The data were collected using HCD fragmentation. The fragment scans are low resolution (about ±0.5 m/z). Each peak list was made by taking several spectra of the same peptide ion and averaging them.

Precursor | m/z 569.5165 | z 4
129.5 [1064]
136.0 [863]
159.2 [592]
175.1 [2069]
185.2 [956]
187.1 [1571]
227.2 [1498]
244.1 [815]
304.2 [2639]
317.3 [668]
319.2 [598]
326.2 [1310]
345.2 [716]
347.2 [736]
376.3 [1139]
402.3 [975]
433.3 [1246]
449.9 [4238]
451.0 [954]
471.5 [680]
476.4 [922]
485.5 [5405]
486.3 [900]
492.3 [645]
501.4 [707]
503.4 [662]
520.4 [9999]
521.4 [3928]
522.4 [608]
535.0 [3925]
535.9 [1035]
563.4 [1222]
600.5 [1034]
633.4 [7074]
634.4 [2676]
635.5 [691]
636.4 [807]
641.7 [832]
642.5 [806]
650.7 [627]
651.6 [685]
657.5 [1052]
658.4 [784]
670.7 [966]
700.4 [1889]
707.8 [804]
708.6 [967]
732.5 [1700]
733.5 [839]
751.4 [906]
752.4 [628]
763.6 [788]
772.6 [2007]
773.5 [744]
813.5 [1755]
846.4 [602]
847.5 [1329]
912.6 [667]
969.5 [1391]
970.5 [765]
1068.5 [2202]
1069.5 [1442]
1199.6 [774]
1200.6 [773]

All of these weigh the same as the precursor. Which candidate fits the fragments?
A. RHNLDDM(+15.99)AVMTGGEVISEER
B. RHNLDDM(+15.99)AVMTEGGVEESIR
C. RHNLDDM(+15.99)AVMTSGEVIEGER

Option: A; peptide: RHNLDDM(+15.99)AVMTGGEVISEER. How many b and y ions does each candidate match? 21 for A, 19 for B and 15 for C.

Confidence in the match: 0.99
Explained peaks: y1 at 175.1 | y2 at 304.2 | y3 at 433.3 | y4 at 520.4 | y5 at 633.4 | y5²⁺ at 317.3 | y6 at 732.5 | b5 at 636.4 | b6 at 751.4 | b6²⁺ at 376.3 | b7²⁺ at 449.9 | b8 at 969.5 | b8²⁺ at 485.5 | b9 at 1068.5 | b9²⁺ at 535.0 | b10 at 1199.6 | b10²⁺ at 600.5 | b11²⁺ at 650.7 | b14²⁺ at 772.6 | y5 M+1 at 634.4 | y6 M+1 at 733.5 | b8 M+1 at 970.5 | b9 M+1 at 1069.5